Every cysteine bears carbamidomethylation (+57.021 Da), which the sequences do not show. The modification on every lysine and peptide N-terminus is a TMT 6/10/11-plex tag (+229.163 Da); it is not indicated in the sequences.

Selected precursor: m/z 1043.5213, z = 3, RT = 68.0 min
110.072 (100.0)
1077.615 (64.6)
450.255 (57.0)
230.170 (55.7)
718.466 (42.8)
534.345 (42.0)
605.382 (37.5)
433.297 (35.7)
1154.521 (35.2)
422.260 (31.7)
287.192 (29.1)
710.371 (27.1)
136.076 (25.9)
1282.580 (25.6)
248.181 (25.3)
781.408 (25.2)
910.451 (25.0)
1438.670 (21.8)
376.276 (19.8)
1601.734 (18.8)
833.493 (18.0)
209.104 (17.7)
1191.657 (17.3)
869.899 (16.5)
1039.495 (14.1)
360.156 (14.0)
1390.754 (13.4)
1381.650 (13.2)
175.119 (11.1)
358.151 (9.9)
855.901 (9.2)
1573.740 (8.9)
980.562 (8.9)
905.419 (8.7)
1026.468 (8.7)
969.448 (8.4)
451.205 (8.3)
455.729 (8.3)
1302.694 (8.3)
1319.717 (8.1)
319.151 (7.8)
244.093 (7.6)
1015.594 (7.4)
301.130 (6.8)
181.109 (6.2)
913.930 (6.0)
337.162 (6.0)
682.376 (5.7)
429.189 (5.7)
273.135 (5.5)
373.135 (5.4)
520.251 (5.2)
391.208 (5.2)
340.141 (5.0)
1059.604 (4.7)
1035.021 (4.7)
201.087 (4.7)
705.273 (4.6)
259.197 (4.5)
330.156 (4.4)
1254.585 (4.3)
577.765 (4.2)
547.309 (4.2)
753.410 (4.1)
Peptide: GYPYAEEDQVGYHAQNPFDLATGK
Estimated confidence: near certain, 99%
Intensity explained: 91%
Measured neutral mass: 3127.542 Da
Fragment ions:
110.072 (100.0) [imm(H)]
1077.615 (64.6) [y8]
450.255 (57.0) [b2]
230.170 (55.7) [cleaved tag]
718.466 (42.8) [y5]
534.345 (42.0) [y3]
605.382 (37.5) [y4]
433.297 (35.7) [y2]
1154.521 (35.2) [b8]
422.260 (31.7) [a2]
287.192 (29.1) [b1]
710.371 (27.1) [b4]
136.076 (25.9) [imm(Y)]
1282.580 (25.6) [b9]
248.181 (25.3) [?]
781.408 (25.2) [b5]
910.451 (25.0) [b6]
1438.670 (21.8) [b11]
376.276 (19.8) [y1]
1601.734 (18.8) [b12]
833.493 (18.0) [y6]
209.104 (17.7) [int(HA)]
1191.657 (17.3) [y9]
869.899 (16.5) [b13++]
1039.495 (14.1) [b7]
360.156 (14.0) [int(PFD)]
1390.754 (13.4) [y11]
1381.650 (13.2) [b10]
175.119 (11.1) [?]
358.151 (9.9) [int(GYH)]
855.901 (9.2) [?]
1573.740 (8.9) [a12]
980.562 (8.9) [y7]
905.419 (8.7) [b14++]
1026.468 (8.7) [b16++]
969.448 (8.4) [b15++]
451.205 (8.3) [int(HAQN)]
455.729 (8.3) [?]
1302.694 (8.3) [y10-NH3]
1319.717 (8.1) [y10]
319.151 (7.8) [?]
244.093 (7.6) [int(DQ)]
1015.594 (7.4) [?]
301.130 (6.8) [int(YH)]
181.109 (6.2) [int(HA-CO)]
913.930 (6.0) [?]
337.162 (6.0) [int(HAQ)]
682.376 (5.7) [a4]
429.189 (5.7) [int(GYHA)]
273.135 (5.5) [int(YH-CO)]
373.135 (5.4) [int(EDQ)]
520.251 (5.2) [?]
391.208 (5.2) [?]
340.141 (5.0) [?]
1059.604 (4.7) [y8-H2O]
1035.021 (4.7) [?]
201.087 (4.7) [int(AE)]
705.273 (4.6) [int(PYAEED)]
259.197 (4.5) [a1]
330.156 (4.4) [?]
1254.585 (4.3) [a9]
577.765 (4.2) [?]
547.309 (4.2) [b3]
753.410 (4.1) [a5]

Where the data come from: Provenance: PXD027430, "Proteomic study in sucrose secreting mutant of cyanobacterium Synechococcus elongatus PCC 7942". The sample originates from Synechococcus elongatus PCC 7942 = FACHB-805. Protein pellets digested with trypsin in ammonium bicarbonate/trifluoroethanol after TCEP/iodoacetamide; C18 StageTip cleanup; TMT labelling, pooled, SepPak cleanup; nanoLC C18 125 min gradient; Q Exactive HF-X, top-10 HCD. Recorded for this sample: strain: PCC 7942. Peptides were produced with trypsin as the protease.